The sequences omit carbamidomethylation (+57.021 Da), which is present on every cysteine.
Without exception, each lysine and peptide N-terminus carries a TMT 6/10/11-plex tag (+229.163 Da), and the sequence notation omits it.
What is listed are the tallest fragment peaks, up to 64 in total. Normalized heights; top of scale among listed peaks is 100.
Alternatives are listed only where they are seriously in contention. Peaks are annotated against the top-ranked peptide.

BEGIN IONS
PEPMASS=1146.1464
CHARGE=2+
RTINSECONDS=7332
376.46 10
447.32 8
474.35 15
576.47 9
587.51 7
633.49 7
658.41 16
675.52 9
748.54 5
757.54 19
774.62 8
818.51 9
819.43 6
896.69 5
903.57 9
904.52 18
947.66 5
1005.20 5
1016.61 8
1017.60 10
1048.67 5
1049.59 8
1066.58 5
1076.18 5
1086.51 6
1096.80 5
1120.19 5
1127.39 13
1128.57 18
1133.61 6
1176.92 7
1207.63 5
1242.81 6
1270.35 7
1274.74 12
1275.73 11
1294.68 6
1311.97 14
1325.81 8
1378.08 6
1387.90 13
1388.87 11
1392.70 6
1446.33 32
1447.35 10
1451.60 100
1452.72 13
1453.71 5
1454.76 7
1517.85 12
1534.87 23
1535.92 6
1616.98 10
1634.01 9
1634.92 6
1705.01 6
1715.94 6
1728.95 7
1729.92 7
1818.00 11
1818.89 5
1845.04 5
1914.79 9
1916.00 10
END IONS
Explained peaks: 376.46 y1, 447.32 y2, 576.47 y3, 675.52 y4, 774.62 y5, 903.57 y6, 1016.61 y7, 1274.74 y9, 1387.90 y10, 1534.87 y11, 1634.01 y12, 1705.01 y13, 1818.00 y14, 474.35 b2, 587.51 b3, 658.41 b4, 904.52 b6, 1017.60 b7, 1275.73 b9, 1517.85 b11, 1715.94 b13, 1845.04 b14, 1128.57 b8-H2O, 757.54 b5 or y5-NH3, 1616.98 b12 or y12-NH3, 1535.92 y11 M+1, 1634.92 y12 M+1, 1818.89 y14 M+1
Peptide call: EDLAVFIEELEVVEAK
Chance of being right: 0.99
Elemental formula: C99[13C]8H173N19[15N]2O33; Monoisotopic mass: 2290.2714 Da; Precursor error: +3.0 ppm; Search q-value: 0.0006; Protein: DNA topoisomerase 2-alpha (Top2a, Q01320); Species: Mus musculus; Order not shown by the fragments: E1-D2

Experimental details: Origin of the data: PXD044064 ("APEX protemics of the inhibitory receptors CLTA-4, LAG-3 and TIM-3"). The sample under study is from Mus musculus. Peptides were generated by digestion with trypsin. Acquired on Orbitrap Fusion with CID. Fragment tolerance: 0.5 m/z.